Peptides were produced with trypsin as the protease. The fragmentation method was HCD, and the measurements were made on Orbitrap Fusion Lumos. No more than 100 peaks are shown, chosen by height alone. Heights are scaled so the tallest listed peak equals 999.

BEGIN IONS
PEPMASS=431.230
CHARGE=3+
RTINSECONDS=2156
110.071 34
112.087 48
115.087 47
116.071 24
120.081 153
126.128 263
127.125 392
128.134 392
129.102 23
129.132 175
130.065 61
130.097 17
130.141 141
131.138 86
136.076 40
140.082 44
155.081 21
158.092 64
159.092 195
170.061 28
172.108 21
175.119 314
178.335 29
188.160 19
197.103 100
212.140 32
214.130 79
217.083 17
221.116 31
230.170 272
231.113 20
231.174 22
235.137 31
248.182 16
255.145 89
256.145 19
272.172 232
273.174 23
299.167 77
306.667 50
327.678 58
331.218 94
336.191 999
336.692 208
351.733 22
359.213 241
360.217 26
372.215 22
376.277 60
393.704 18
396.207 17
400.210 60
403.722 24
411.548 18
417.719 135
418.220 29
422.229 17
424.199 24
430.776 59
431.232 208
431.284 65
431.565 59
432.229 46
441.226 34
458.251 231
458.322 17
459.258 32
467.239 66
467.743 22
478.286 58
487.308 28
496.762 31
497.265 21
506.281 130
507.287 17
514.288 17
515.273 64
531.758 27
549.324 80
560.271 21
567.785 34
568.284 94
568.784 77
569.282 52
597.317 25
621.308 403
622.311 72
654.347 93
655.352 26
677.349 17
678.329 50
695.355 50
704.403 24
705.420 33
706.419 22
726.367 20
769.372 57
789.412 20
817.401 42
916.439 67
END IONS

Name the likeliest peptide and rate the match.
[TMT6plex]-EFDGRWPR
Confidence: near certain
Alternative assignments: none

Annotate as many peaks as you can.
112.087  immonium R-NH3
120.081  immonium F
126.128  tag reporter
127.125  tag reporter
128.134  tag reporter
129.132  tag reporter
130.141  tag reporter
131.138  tag reporter
158.092  y1-NH3
159.092  immonium W
175.119  y1
214.130  internal-GR
221.116  y3-NH3++
230.170  whole tag
231.174  whole tag 13C
255.145  y2-NH3
272.172  y2
273.174  y2 13C
299.167  y4-NH3++
327.678  y5-NH3++
331.218  a1
336.191  y5++
336.692  y5++ 13C
359.213  b1
360.217  b1 13C
393.704  y6++
400.210  internal-GRW
417.719  b5++
418.220  b5++ 13C
431.232  p+++
431.565  p+++ 13C
441.226  y3-NH3
458.251  y3
459.258  y3 13C
467.239  y7++
467.743  y7++ 13C
478.286  a2
497.265  internal-GRWP
506.281  b2
507.287  b2 13C
621.308  b3
622.311  b3 13C
654.347  y5-NH3
655.352  y5-NH3 13C
678.329  b4
769.372  y6-NH3
817.401  b5-NH3
916.439  y7-NH3

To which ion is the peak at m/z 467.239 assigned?
The m/z 467.239 peak is y7++, meaning the last 7 residues (FDGRWPR), charge 2+.

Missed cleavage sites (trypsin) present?
The peptide has 1, after R5.

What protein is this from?
Nephronectin (NPNT, Q6UXI9), residues 20 to 27.

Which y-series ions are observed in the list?
y1, y2, y3, y5, y6 and y7.